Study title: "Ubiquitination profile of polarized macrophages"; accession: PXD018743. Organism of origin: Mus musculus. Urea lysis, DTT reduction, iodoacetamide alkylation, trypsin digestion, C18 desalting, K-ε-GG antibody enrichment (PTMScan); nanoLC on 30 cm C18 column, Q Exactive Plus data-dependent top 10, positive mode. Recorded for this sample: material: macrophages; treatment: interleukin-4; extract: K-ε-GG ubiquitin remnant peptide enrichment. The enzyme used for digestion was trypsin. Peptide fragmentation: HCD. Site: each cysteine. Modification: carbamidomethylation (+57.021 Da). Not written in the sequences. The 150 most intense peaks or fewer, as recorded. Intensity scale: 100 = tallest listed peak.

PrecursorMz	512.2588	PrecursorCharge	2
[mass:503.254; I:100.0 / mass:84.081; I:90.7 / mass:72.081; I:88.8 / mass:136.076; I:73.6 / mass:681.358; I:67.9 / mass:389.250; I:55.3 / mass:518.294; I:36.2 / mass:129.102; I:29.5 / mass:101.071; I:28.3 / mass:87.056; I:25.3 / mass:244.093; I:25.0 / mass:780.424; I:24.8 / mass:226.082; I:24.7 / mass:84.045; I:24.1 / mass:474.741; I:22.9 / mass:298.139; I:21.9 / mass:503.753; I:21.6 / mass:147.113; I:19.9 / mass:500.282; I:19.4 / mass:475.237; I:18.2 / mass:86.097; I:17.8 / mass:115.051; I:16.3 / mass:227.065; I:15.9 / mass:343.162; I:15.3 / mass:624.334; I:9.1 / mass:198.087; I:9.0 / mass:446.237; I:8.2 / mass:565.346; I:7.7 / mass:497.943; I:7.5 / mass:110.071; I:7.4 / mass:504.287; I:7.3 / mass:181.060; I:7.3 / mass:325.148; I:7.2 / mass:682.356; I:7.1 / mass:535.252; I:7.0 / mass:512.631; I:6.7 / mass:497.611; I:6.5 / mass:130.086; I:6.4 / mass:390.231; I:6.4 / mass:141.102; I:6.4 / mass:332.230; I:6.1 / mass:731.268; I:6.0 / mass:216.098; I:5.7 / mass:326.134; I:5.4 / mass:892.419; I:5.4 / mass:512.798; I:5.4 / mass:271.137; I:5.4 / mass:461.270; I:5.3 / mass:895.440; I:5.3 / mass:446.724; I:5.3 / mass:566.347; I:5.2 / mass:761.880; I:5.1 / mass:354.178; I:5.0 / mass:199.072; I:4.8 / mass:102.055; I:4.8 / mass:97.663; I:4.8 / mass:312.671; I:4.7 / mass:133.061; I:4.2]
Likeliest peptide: QDVYEK[GG]K
Conf.: 99%
Could also be: none
PTMs: a diglycine remnant of ubiquitin on K6
Formula: C44H70N12O16
Intensity explained: 74%
Bonds covered: 5 of 6
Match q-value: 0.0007
Protein's organism: Mus musculus
Observed mass: 1022.503 Da
Peak assignments: 147.113 y1 +K | 389.250 y2 +K[GG] | 518.294 y3 +E | 681.358 y4 +Y | 780.424 y5 +V | 244.093 b2 +QD | 343.162 b3 +V | 129.102 y1-18 | 130.086 y1-17 | 500.282 y3-18 | 226.082 b2-18 | 227.065 b2-17 | 325.148 b3-18 | 326.134 b3-17 | 101.071 a1 | 216.098 a2 | 503.254 prec-18^2 | 535.252 internal YEK[GG] | 72.081 Imm-V | 84.045 Imm-E-18 | 84.081 Imm-K-17 | 102.055 Imm-E | 136.076 Imm-Y | 503.753 prec-18^2+i | 682.356 y4+i